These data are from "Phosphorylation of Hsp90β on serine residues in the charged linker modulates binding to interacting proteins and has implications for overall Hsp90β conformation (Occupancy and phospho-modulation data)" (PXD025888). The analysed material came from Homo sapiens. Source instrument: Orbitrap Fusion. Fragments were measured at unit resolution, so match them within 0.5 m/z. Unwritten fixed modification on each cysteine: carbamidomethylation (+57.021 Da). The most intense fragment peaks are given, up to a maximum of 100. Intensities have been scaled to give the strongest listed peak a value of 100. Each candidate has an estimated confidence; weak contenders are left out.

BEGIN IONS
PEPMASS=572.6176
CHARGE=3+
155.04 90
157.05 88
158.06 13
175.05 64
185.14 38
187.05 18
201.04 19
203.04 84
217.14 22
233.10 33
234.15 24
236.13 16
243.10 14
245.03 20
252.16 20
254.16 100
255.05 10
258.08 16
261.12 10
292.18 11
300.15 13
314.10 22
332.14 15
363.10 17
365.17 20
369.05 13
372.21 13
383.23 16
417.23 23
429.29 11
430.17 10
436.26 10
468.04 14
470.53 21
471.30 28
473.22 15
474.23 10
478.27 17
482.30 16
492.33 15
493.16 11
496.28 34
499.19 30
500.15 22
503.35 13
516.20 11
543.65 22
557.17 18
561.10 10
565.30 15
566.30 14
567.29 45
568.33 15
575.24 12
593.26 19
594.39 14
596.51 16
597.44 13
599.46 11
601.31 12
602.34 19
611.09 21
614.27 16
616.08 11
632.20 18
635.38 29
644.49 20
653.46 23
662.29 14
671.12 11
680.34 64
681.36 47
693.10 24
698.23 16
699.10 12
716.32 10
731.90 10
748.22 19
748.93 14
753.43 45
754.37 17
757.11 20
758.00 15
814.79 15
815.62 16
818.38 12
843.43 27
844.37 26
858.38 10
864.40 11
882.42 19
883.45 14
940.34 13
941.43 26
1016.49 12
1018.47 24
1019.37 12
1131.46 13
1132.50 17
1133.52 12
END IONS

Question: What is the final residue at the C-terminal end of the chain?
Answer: Lysine [K].

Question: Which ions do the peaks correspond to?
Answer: 155.04 is y1; 254.16 is y2; 383.23 is y3; 496.28 is y4; 567.29 is y5; 753.43 is y7; 882.42 is y8; 1018.47 is y9; 635.38 is y11++; 693.10 is y12++; 814.79 is y14++; 203.04 is b2; 332.14 is b3; 292.18 is b5++; 698.23 is b6; 482.30 is b8++; 575.24 is b10++; 731.90 is b13++; 236.13 is y2-H2O; 365.17 is y3-H2O; 478.27 is y4-H2O; 314.10 is b3-H2O; 1131.46 is b10-H2O; 175.05 is a2; 568.33 is y5 M+1; 754.37 is y7 M+1; 1019.37 is y9 M+1

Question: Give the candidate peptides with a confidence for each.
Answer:
1) SDEDK(+8.01)DK(+8.01)EGEALEVK(+8.01), very strong